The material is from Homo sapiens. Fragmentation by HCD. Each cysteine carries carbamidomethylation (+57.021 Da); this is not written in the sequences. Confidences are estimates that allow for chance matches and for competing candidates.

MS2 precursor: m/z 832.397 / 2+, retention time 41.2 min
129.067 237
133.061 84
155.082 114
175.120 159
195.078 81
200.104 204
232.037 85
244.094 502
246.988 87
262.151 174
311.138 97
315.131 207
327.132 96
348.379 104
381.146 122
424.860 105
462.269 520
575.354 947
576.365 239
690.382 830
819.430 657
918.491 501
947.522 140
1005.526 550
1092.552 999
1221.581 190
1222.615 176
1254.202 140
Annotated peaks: 175.120 y1 +R | 262.151 y2 +S | 462.269 y4 +SL | 575.354 y5 +L | 690.382 y6 +D | 819.430 y7 +E | 918.491 y8 +V | 1005.526 y9 +S | 1092.552 y10 +S | 129.067 b2 +AG | 200.104 b3 +A | 315.131 b4 +D | 244.094 DQ internal
First choice: AGADQESSVEDLSLSR (near certain)
Mods: none
Chemical formula: C66H110N20O30
Share of listed intensity explained: 78%
Protein match: Serine/threonine-protein kinase ULK4 (ULK4, Q96C45)
Taxon: Homo sapiens
Observed mass: 1662.779 Da